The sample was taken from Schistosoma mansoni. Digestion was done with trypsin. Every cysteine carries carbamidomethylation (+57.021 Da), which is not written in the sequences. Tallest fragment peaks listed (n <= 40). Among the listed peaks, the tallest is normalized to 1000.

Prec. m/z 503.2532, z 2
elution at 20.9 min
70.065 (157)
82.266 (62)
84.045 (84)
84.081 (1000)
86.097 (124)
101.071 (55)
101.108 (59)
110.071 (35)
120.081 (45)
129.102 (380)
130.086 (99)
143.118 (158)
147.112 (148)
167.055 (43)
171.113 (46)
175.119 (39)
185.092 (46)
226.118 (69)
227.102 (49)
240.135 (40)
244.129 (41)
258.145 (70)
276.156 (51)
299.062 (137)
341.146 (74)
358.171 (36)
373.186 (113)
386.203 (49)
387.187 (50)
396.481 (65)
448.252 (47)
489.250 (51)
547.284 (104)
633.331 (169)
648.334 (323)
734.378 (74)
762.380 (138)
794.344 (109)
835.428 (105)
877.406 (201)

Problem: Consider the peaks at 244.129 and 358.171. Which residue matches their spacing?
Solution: The gap equals 114.042 and corresponds to asparagine (N), which has a residue mass of 114.043.

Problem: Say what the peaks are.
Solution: 70.07 imm(P); 84.05 imm(E-H2O); 84.08 imm(K-NH3); 101.07 imm(Q); 101.11 a1; 120.08 imm(F); 129.10 y1-H2O; 130.09 y1-NH3; 147.11 y1; 226.12 b2-H2O; 227.10 b2-NH3; 244.13 b2; 258.15 y2-H2O; 276.16 y2; 341.15 b3-NH3; 358.17 b3; 373.19 int PFQ; 386.20 y3-H2O; 387.19 y3-NH3; 648.33 y5; 762.38 y6; 877.41 y7

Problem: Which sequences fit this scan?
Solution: KDNPFQEK, 99%